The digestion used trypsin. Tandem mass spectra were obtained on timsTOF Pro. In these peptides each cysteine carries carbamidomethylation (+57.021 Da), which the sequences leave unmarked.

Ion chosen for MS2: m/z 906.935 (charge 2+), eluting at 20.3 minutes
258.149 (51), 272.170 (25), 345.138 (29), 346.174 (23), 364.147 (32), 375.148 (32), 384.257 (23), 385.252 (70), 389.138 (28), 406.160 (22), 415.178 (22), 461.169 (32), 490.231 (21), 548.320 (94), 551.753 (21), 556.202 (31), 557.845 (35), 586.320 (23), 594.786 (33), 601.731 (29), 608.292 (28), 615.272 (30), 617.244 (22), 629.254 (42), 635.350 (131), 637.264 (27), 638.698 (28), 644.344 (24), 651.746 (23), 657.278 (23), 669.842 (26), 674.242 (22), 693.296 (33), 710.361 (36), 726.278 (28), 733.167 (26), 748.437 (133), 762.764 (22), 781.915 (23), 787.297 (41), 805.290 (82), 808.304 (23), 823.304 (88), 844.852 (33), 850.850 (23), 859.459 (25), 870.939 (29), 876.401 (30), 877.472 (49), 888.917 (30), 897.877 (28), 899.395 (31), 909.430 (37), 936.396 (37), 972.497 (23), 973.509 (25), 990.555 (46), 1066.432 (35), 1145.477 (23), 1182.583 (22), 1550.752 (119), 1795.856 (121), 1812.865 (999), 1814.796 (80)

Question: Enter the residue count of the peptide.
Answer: 16 residues.

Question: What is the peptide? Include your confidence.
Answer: FDTDGTGELELSYLPR
Certainty: 99%

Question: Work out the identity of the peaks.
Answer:
- y2, 272.170
- internal-GTGE, 345.138
- b3, 364.147
- internal-TDGT, 375.148
- y3, 385.252
- b4-H2O, 461.169
- y4, 548.320
- y5, 635.350
- y6, 748.437
- b8-H2O, 805.290
- b8, 823.304
- y7-H2O, 859.459
- y7, 877.472
- b9, 936.396
- y8, 990.555
- y14, 1550.752

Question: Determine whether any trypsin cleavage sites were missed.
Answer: Missed sites: 0.